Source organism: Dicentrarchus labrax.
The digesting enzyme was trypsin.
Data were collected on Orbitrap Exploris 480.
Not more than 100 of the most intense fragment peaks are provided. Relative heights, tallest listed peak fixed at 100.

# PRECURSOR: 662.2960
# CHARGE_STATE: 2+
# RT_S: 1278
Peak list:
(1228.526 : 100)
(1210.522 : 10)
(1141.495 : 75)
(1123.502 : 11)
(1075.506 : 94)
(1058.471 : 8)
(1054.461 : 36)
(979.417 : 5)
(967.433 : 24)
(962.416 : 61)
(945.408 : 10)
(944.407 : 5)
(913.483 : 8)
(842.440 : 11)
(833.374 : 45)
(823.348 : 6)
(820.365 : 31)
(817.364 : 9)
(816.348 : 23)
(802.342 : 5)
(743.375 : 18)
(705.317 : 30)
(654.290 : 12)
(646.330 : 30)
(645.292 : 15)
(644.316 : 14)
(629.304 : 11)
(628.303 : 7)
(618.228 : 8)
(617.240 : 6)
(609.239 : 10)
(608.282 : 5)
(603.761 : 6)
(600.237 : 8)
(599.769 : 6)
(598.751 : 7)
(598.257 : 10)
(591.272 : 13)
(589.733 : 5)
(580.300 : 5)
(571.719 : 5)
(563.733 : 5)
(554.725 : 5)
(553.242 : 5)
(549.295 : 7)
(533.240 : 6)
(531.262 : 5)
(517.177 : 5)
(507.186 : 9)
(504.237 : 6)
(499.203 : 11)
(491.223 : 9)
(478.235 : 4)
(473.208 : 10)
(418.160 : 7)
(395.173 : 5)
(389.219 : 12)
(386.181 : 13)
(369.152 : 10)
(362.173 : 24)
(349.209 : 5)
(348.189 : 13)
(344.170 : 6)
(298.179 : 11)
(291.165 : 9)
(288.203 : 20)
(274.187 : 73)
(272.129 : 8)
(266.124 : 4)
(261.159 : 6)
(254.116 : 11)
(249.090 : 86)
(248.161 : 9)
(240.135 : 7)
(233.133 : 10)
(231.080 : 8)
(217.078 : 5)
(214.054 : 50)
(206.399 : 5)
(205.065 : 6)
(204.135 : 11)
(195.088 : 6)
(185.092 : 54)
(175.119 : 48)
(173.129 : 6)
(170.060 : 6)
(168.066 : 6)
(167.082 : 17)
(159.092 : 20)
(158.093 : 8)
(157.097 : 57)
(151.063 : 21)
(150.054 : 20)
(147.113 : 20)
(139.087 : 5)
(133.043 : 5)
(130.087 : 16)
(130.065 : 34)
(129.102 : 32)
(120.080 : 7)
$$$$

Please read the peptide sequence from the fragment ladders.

With m/z 662.2960 and charge 2+, the precursor has a neutral mass of 1322.577 Da.

Take water plus a proton (19.018) as the start and read the y series from the C-terminus:
y1 175.119: +156.101 = R
y2 274.187: +99.068 = V
y3 389.219: +115.032 = D
y4 504.237: +115.018 = D
y5 591.272: +87.035 = S
y6 705.317: +114.045 = N
y7 833.374: +128.057 = Q
y8 962.416: +129.042 = E
y9 1075.506: +113.090 = L/I
Whole peptide (MH+) minus the last y ion: 248.08 = a mass that would fit M(+15.99) + T

Stepping through the b ions from the N-terminus, beginning from a proton (1.007):
b2 249.090: +248.083 = a mass that would fit M(+15.99) + T
b3 362.173: +113.083 = L/I
b4 491.223: +129.050 = E

Together the steps give <248.083>LEQNSDDVR, with each open stretch written as its mass. L = Leu or Ile.

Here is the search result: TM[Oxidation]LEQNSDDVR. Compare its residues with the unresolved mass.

248.083: TM[Oxidation], 248.083 by calculation
Its calculated mass is 1322.577 Da, and the precursor gives 1322.577.

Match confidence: confident
Peak annotations: y(9)+ (1075.506) | b(2)+ (249.090) | y(2)+ (274.187) | y(8)+ (962.416) | b(2)-CH4SO+ (185.092) | y(1)+ (175.119) | y(7)+ (833.374) | y(6)+ (705.317) | b(3)+ (362.173) | y(7)-NH3+ (816.348) | y(5)+ (591.272) | y(3)+ (389.219) | b(3)-CH4SO+ (298.179) | b(4)-H2O+ (473.208) | b(4)+ (491.223) | y(9)-NH3+ (1058.471) | y(1)-NH3+ (158.093) | b(2)-H2O+ (231.080) | y(4)+ (504.237) | b(7)-H2O+ (802.342) | y(8)-H2O+ (944.407)